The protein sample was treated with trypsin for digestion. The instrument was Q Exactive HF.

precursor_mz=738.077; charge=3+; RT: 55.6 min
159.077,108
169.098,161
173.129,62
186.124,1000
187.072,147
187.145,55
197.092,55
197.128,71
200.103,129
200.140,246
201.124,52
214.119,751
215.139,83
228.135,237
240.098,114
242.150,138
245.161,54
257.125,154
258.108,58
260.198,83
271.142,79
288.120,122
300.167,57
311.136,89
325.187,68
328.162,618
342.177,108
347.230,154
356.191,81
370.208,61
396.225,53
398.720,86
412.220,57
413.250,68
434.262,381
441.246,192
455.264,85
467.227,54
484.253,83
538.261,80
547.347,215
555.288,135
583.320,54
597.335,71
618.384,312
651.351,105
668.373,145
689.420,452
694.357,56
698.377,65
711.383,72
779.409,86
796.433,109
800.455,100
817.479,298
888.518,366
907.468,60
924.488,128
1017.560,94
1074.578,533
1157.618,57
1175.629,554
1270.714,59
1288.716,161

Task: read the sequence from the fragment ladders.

Converting the precursor at m/z 738.077 (3+) to neutral mass gives 2211.209 Da.

y series | from C-terminus | start H2O + H+ (19.018):
y2 260.198: +241.180 = perhaps K + L/I (order unknown)
y3 347.230: +87.032 = S
y4 434.262: +87.032 = S
y5 547.347: +113.085 = L/I
y6 618.384: +71.037 = A
y7 689.420: +71.036 = A
y8 817.479: +128.059 = Q
y9 888.518: +71.039 = A
y10 1017.560: +129.042 = E
y11 1074.578: +57.018 = G
y12 1175.629: +101.051 = T
y13 1288.716: +113.087 = L/I
Difference between MH+ and the last y ion: 923.50 = an unassigned stretch

The b series goes from the N-terminus, and its starting value is a proton (1.007):
b2 214.119: +213.112 = perhaps G + R, or N + V (order unknown)
b3 328.162: +114.043 = N
b4 441.246: +113.084 = L/I
b 555.288: +114.042 = maybe N, or G + G
b 668.373: +113.085 = L/I
b 796.433: +128.060 = Q
b 924.488: +128.055 = Q

That gives (213.112 Da)NL(114.042 Da)LQQLTGEAQAALSS(241.180 Da); these steps do not settle the rest. Leu and Ile weigh the same, so both are written L.

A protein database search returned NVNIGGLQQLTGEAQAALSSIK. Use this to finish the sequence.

213.112 Da is NV, whose residues add up to 213.111.
114.042 Da is GG, whose residues add up to 114.043.
241.180 Da is IK, whose residues add up to 241.179.
The whole peptide comes to 2211.186 Da, against 2211.209 measured.

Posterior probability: 99%
Fragment assignments:
159.077	internal TG
173.129	internal LS-CO
186.124	a2
187.072	internal GE
187.145	internal LT-CO
197.092	b2-NH3
197.128	internal LT-H2O
200.103	internal AQ
200.140	internal NI-CO
201.124	internal LS
214.119	b2
215.139	internal LT
228.135	internal NI
240.098	internal GEA-H2O
242.150	internal LQ
257.125	internal QQ
258.108	internal GEA
260.198	y2
271.142	internal AQA
288.120	internal TGE
300.167	a3
311.136	b3-NH3
328.162	b3
342.177	internal NIGG
347.230	y3
356.191	internal GGLQ
370.208	internal LQQ
413.250	a4
434.262	y4
441.246	b4
538.261	b6-NH3
547.347	y5
555.288	b6
618.384	y6
651.351	b7-NH3
668.373	b7
689.420	y7
779.409	b8-NH3
796.433	b8
800.455	y8-NH3
817.479	y8
888.518	y9
907.468	b9-NH3
924.488	b9
1017.560	y10
1074.578	y11
1157.618	y12-H2O
1175.629	y12
1270.714	y13-H2O
1288.716	y13